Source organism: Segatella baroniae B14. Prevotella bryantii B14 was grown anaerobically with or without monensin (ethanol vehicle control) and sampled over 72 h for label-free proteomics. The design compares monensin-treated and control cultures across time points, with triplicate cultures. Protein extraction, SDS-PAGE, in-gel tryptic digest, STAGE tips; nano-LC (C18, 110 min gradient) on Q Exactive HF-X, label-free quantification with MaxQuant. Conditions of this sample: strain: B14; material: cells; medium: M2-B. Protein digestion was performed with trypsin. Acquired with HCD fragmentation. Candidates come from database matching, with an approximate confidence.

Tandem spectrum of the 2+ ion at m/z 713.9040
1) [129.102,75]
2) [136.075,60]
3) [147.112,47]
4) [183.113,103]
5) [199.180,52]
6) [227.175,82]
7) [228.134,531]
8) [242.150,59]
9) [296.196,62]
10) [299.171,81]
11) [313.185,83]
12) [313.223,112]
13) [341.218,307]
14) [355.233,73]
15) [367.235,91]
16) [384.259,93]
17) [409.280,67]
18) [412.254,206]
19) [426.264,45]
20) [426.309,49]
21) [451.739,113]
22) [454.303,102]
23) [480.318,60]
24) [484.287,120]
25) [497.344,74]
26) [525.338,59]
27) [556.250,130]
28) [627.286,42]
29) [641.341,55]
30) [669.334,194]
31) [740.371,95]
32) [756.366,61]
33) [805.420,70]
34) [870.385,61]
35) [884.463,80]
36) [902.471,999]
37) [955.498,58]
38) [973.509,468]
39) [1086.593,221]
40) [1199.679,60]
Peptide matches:
- GAVLLAPGTYHLSK (confidence 99%)
Modified residues: none | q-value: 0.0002 | Protein's organism: Segatella baroniae | Observed mass: 1425.793 Da | Order not shown by the fragments: G1-V3, G8-Y10, H11-S13
Annotation: y(8) (902.471); b(3) (228.134); y(9) (973.509); b(4) (341.218); y(10) (1086.593); PGTYHL internal (669.334); PGTYH internal (556.250); y(4) (484.287); y(8) 2+ (451.739); a(4) (313.223); b(5) (454.303); LL internal (227.175); y(8)-H2O (884.463); y(1)-H2O (129.102); a(6) (497.344); y(7) (805.420); imm Y (136.075); y(11) (1199.679); b(6) (525.338); y(9)-H2O (955.498); LL-CO internal (199.180); a(5) (426.309); y(1) (147.112)